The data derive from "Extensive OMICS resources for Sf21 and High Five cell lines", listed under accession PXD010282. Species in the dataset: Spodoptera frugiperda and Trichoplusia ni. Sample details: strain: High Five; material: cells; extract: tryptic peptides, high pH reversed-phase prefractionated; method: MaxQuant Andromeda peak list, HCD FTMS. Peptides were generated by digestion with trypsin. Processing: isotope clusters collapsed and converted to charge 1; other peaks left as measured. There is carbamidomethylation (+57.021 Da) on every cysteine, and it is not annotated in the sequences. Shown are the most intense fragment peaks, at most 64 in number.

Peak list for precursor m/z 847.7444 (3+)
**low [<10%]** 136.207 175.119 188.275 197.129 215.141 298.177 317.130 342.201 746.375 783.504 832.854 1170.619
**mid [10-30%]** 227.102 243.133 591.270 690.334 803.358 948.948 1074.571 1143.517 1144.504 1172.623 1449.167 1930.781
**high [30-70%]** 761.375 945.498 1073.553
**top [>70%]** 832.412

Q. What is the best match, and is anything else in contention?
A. ELVMNAANGENPEVQLAAVQQCR [very high, 99%]

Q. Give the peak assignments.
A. 832.412 = y7+, 761.375 = y6+, 945.498 = y8+, 1073.553 = y9+, 690.334 = y5+, 227.102 = internal-PE, 591.270 = y4+, 243.133 = b2+, 1143.517 = b11+, 1172.623 = y10+, 342.201 = b3+, 317.130 = internal-MNA, 175.119 = y1+, 215.141 = a2+

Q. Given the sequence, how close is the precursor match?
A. Theory gives m/z 847.7443; the error is then +0.1 ppm.

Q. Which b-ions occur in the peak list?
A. b2, b3 and b11.